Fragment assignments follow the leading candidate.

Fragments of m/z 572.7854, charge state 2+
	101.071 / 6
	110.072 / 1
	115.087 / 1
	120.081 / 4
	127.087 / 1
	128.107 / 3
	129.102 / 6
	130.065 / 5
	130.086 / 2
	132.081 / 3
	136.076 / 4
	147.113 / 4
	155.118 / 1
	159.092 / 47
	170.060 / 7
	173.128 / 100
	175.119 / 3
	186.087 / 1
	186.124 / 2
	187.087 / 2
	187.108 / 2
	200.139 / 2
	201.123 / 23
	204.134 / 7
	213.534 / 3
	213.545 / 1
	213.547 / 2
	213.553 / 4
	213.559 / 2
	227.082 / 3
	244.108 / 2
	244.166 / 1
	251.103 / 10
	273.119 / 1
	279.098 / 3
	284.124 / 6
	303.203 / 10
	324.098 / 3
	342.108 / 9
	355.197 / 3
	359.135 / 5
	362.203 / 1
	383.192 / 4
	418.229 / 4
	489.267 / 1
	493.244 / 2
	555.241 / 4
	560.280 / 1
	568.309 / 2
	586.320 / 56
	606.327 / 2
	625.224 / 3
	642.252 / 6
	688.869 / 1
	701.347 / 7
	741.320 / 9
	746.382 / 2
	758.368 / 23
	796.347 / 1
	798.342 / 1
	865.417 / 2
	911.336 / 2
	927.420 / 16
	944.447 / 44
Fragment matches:
y1	147.113
y2	204.134
y3	303.203
y4	418.229
y5	489.267
y6	586.320
y7	701.347
y8	758.368
y9	944.447
b2	201.123
y1-H2O	129.102
y1-NH3	130.086
y2-H2O	186.124
y2-NH3	187.108
y6-H2O	568.309
y9-NH3	927.420
a2	173.128
internal-WG	244.108
internal-DPA	284.124
internal-WGD	359.135
internal-PADV	383.192
immonium W	159.092
ID: TVWGDPADVGK
Match probability: 99%
Mods: none; Molecular formula: C51H77N13O17; Calculated monoisotopic mass: 1143.5560 Da; Mass error: +0.2 ppm; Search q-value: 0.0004; Source protein: Chloroplast stem-loop binding protein of 41 kDa a, chloroplastic (LOC107804230, A0A1S4B3Y9); Residues the ladder does not order: T1-V2

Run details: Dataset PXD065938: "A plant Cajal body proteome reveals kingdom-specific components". Organism(s): Nicotiana benthamiana. Digestion protease: trypsin. The peak lists were processed by MaxQuant, which moves fragments of known charge to their 1+ m/z.